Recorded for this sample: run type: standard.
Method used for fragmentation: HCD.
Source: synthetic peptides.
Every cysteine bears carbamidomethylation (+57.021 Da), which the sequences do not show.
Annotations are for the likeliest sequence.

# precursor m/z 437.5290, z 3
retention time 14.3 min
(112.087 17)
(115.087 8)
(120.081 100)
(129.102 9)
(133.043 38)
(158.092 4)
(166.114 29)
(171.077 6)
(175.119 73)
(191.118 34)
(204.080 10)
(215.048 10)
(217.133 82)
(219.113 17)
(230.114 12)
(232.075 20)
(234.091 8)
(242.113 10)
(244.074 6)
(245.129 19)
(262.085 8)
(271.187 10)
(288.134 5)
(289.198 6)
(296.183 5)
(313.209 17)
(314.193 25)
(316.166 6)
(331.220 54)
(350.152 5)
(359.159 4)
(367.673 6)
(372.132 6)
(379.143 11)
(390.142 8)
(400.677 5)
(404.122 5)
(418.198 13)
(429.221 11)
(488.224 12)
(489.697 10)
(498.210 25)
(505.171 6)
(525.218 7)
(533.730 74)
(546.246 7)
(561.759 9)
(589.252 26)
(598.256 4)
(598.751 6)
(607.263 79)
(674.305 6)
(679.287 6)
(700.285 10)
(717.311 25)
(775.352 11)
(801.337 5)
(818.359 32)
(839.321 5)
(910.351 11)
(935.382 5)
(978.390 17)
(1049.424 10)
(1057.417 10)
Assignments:
120.081 imm. F
217.133 a2
607.263 y9^2
533.730 y8^2
175.119 y1
331.220 y2
133.043 imm. C(cam)
191.118 int. FA-28
818.359 y6-17
166.114 y2^2
589.252 y4-17
314.193 y2-17
717.311 y5-17
498.210 y7^2
232.075 int. AC
245.129 b2
978.390 y7-17
112.087 imm. R-17
219.113 int. FA
313.209 y2-18
418.198 y6^2
230.114 int. TQ
379.143 int. FAC
429.221 y3-17
489.697 y7-17^2
204.080 int. AC-28
1049.424 y8-17
390.142 int. CTQ
262.085 int. CT
234.091 int. CT-28
525.218 y8-17^2
372.132 int. CTQ-18
316.166 b3
505.171 int. TQCD
244.074 int. CT-18
367.673 y5^2
598.751 y9-17^2
404.122 int. QCD
158.092 y1-17
359.159 y5-17^2
598.256 y9-18^2
ID: PFACTQCDRR (prob. 0.99)
Molecular formula: C52H83N19O17S2; Matched intensity: 85%; Measured neutral mass: 1309.565 Da